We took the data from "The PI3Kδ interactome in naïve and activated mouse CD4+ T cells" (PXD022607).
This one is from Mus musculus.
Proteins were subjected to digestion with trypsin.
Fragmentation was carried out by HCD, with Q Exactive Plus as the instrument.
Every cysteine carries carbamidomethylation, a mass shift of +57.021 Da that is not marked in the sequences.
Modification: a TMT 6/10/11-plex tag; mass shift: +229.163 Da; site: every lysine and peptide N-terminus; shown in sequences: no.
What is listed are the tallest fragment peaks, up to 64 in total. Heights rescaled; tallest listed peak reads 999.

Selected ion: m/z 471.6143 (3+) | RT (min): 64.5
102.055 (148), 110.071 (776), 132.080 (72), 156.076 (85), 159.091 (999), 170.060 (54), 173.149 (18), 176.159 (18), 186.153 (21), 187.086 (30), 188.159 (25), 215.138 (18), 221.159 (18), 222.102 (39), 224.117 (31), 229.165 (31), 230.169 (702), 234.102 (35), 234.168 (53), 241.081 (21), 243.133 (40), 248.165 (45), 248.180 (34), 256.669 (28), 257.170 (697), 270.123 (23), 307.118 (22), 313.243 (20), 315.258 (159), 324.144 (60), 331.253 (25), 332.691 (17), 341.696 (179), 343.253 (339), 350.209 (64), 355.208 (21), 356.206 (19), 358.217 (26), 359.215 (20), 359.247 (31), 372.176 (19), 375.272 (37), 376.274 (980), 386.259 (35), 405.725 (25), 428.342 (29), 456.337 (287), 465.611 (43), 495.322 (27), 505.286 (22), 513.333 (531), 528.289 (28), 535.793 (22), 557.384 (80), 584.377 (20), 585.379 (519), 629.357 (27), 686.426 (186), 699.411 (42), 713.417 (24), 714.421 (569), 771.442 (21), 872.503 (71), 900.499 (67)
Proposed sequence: ILEEWHK (prob. 0.99)
PTMs: only the fixed ones
Chemical formula: C61[13C]8H107N13[15N]2O16
Calculated monoisotopic mass: 1411.8229 Da
Precursor error: -1.3 ppm
Bonds covered: 6 of 6
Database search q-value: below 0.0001
Taxon: Mus musculus
Observed mass: 1411.821 Da
Residues whose order the peaks leave open: none
Peaks accounted for: 376.274 -> y1, 513.333 -> y2, 257.170 -> y2^2, 699.411 -> y3, 350.209 -> y3^2, 535.793 -> y6^2, 343.253 -> b1, 456.337 -> b2, 585.379 -> b3, 714.421 -> b4, 900.499 -> b5, 359.247 -> y1-17, 495.322 -> y2-18, 341.696 -> y3-17^2, 405.725 -> y4-18^2, 315.258 -> a1, 428.342 -> a2, 557.384 -> a3, 686.426 -> a4, 872.503 -> a5, 465.611 -> parent-18^3, 215.138 -> LE-28 internal, 243.133 -> LE internal, 324.144 -> WH internal, 372.176 -> LEE internal, 102.055 -> immonium E, 110.071 -> immonium H, 159.091 -> immonium W, 230.169 -> intact tag